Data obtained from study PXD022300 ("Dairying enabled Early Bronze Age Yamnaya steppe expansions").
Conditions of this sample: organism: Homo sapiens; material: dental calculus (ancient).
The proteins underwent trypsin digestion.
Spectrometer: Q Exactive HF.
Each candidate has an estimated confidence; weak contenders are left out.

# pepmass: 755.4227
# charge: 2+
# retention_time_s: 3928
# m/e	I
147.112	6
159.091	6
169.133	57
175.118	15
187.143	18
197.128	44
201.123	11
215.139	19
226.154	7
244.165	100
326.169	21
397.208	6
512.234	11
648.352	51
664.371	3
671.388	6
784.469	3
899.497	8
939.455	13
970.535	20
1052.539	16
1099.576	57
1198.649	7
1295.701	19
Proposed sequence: ITPVEADLGWAIPK [0.99]
Mods: none
Precursor error: +4.6 ppm
Intensity explained: 78%
Neutral mass: 1508.831 Da
Termini: one end was not made by the enzyme
Peak assignments: 244.17 -> y2; 1099.58 -> y10; 648.35 -> y12^2+; 197.13 -> b2-H2O; 326.17 -> int(PVE); 970.54 -> y9; 215.14 -> b2; 1295.70 -> y12; 187.14 -> a2; 512.23 -> int(PVEAD); 899.50 -> y8; 1198.65 -> y11; 226.15 -> y2-H2O; 147.11 -> y1; 397.21 -> int(PVEA); 671.39 -> y6; 159.09 -> imm(W); 784.47 -> y7